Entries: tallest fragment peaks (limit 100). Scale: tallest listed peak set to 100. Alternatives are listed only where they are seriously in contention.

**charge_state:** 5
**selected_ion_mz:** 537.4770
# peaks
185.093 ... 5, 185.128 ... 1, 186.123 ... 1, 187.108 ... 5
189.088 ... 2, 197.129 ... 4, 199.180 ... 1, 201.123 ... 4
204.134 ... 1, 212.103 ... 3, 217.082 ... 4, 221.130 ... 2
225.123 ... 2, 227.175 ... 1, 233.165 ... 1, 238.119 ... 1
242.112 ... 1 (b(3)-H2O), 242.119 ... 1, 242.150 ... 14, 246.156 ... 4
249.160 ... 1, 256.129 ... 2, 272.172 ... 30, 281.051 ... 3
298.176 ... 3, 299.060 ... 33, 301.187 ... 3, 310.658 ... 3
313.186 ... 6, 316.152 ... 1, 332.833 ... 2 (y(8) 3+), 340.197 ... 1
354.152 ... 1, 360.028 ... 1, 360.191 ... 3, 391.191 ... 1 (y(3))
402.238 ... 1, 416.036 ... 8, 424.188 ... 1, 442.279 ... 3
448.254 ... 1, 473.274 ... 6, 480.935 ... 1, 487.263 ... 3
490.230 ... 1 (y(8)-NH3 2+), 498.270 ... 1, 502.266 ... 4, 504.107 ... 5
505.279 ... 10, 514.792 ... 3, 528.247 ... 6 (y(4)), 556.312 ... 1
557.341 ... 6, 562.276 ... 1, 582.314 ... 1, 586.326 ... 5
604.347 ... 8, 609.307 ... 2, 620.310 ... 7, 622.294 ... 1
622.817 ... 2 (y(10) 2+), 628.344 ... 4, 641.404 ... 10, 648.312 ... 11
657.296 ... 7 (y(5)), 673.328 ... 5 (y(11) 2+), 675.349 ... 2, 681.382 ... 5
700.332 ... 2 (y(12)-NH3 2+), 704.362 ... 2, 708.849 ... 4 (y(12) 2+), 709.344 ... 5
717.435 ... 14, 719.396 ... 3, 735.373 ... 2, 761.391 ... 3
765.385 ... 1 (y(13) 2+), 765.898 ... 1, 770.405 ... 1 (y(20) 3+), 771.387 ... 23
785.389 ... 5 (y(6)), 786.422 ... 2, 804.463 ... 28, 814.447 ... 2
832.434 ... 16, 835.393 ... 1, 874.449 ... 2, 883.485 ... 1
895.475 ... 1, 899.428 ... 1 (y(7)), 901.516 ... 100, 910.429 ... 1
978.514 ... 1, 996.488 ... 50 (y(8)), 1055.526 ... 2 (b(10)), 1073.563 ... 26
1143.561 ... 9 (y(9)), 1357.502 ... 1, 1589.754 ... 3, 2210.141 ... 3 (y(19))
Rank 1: ASTDVAARPWVLATTFPNKEHTDR - 99%
Mods: none; Theoretical neutral mass: 2682.3514 Da; Precursor mass error: -1.0 ppm; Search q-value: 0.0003; Protein: UBX domain-containing protein (BJF96_g6096, A0A2J8FST4); Protein positions: 372-395; Protein's organism: Verticillium dahliae; Neutral mass: 2682.349 Da; Residues the ladder does not order: A1-D4, A6-W10, T22-R24

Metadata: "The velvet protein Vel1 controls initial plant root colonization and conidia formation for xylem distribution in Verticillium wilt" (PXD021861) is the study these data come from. Organism: Verticillium dahliae JR2. Sample details: strain: JR2; material: mycelium; medium: potato dextrose medium; time: 72 h growth; extract: GFP-Trap affinity pull-down. The enzyme used for digestion was trypsin. Acquired on Q Exactive HF. Fragment m/z values are singly charged equivalents where a charge could be assigned, and as recorded otherwise.